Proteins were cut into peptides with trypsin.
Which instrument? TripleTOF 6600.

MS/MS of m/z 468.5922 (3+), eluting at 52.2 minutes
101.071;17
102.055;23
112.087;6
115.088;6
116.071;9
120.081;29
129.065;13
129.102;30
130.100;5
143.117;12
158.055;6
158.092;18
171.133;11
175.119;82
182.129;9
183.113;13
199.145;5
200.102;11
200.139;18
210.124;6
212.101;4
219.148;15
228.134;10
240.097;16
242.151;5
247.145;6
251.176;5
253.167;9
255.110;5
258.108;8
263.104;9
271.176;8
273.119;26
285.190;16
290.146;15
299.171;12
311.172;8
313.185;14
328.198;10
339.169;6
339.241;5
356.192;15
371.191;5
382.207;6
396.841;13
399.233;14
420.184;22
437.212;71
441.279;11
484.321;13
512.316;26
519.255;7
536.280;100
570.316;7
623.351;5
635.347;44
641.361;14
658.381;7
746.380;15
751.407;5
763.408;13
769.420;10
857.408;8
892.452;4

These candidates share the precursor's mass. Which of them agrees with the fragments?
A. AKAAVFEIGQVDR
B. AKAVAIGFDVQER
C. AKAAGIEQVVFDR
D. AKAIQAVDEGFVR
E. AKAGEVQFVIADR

Choice C, AKAAGIEQVVFDR. Matches (b and y ions) = 5 for A, 4 for B, 14 for C, 6 for D and 5 for E.

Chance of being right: 98%
Explained peaks: y1 (175.119), y2 (290.146), y3 (437.212), y4 (536.280), y5 (635.347), y6 (763.408), y6²⁺ (382.207), y7 (892.452), b2 (200.139), b3 (271.176), b5 (399.233), b6 (512.316), b7 (641.361), b8 (769.420), y1-NH3 (158.092), y2-NH3 (273.119), y3-NH3 (420.184), y4-NH3 (519.255), y6-NH3 (746.380), b2-H2O (182.129), b2-NH3 (183.113), b3-H2O (253.167), b7-H2O (623.351), b8-H2O (751.407), a6 (484.321), internal AG (129.065), internal VV (199.145), internal AAG (200.102), internal VF-CO (219.148), internal QV (228.134), internal EQ-H2O (240.097), internal AGI (242.151), internal VF (247.145), internal EQ (258.108), internal FD (263.104), internal AAGI (313.185), internal KAAG (328.198), internal IEQ (371.191), imm. Q (101.071), imm. E (102.055), imm. R-NH3 (112.087), imm. F (120.081)